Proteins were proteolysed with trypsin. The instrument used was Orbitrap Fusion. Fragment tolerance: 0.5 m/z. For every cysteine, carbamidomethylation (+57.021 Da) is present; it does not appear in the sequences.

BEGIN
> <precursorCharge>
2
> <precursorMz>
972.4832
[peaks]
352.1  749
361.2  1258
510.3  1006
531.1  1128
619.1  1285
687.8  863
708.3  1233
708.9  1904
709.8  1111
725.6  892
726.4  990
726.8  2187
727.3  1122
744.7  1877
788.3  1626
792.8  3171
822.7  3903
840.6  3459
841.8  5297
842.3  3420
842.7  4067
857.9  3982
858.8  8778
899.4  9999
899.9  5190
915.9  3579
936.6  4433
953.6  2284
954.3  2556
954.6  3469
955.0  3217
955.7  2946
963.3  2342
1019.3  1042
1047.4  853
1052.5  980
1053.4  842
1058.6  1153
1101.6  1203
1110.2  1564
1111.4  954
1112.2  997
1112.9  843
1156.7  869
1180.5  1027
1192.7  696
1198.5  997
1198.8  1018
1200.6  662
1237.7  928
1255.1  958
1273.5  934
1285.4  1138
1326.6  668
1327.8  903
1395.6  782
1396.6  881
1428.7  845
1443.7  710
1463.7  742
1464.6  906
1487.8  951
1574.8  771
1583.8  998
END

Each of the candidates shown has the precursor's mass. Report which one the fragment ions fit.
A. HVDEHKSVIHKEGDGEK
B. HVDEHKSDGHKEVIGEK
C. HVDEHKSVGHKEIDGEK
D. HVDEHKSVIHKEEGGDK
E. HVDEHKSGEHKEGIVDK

The answer is HVDEHKSGEHKEGIVDK, option E. Matched ions (b and y): 6 for A, 6 for B, 7 for C, 7 for D and 15 for E.

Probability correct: 0.99
Labelled peaks: y3 at 361.2, y5 at 531.1, y7 at 788.3, y10 at 1111.4, y11 at 1198.8, y12 at 1326.6, y13 at 1463.7, b3 at 352.1, b9 at 1019.3, b9(2+) at 510.3, b10 at 1156.7, b14 at 1583.8, b15(2+) at 841.8, b16(2+) at 899.4, y14-H2O at 1574.8, b12-H2O at 1395.6, b12-NH3 at 1396.6, parent-H2O(2+) at 963.3